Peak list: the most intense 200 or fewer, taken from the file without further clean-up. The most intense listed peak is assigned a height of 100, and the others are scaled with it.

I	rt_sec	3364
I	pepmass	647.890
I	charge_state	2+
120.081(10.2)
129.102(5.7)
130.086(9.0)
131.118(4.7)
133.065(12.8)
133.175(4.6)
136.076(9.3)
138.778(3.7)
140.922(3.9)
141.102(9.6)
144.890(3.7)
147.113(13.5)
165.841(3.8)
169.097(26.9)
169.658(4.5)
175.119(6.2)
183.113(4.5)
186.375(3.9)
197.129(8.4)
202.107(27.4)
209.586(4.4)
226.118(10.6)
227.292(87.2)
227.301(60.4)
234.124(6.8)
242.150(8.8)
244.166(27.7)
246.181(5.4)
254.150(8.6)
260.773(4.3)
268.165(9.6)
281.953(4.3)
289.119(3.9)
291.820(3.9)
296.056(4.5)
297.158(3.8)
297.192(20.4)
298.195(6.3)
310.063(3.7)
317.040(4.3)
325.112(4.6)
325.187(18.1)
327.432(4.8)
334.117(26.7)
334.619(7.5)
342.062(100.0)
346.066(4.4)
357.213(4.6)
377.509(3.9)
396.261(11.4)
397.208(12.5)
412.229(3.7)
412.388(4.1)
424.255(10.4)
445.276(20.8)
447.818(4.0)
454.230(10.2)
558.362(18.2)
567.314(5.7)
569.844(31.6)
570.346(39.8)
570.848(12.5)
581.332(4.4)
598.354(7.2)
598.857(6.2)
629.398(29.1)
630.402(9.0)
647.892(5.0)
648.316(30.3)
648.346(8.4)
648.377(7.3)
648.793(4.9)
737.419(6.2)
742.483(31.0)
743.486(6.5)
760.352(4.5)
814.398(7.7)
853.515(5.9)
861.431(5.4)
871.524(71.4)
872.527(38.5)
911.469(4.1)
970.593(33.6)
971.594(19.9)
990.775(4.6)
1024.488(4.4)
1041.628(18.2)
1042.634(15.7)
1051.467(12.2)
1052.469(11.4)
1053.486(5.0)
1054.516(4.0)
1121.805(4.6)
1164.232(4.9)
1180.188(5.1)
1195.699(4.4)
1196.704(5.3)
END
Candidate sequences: {"VGPAVELALAQVK": "confident"}
PTMs: none
Elemental formula: C59H103N15O17
Cleavages seen: 11 of 12
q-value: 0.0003
Protein's organism: Homo sapiens
Precursor neutral mass: 1293.765 Da
Stretches of unproven order: A10-Q11
Fragment matches: 129.102 [a2], 130.086 [y1-NH3], 147.113 [y1], 226.118 [internal GPA], 246.181 [y2], 254.150 [b3], 268.165 [internal PAV], 297.192 [a4], 298.195 [a4 isotope], 325.187 [b4], 357.213 [y3-NH3], 396.261 [a5], 397.208 [internal PAVE], 424.255 [b5], 445.276 [y4], 558.362 [y5], 569.844 [y11++], 570.346 [y11++ isotope], 570.848 [y11++ 2nd isotope], 581.332 [internal PAVELA], 598.354 [y12++], 598.857 [y12++ isotope], 629.398 [y6], 630.402 [y6 isotope], 647.892 [parent++], 737.419 [b8], 742.483 [y7], 743.486 [y7 isotope], 853.515 [y8-H2O], 871.524 [y8], 872.527 [y8 isotope], 970.593 [y9], 971.594 [y9 isotope], 1041.628 [y10], 1042.634 [y10 isotope], 1195.699 [y12], 1196.704 [y12 isotope]

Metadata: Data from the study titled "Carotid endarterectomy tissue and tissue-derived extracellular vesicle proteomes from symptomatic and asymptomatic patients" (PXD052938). The origin of the sample is Homo sapiens. The enzyme used for digestion was trypsin. Run on Orbitrap Exploris 480, fragmented with HCD.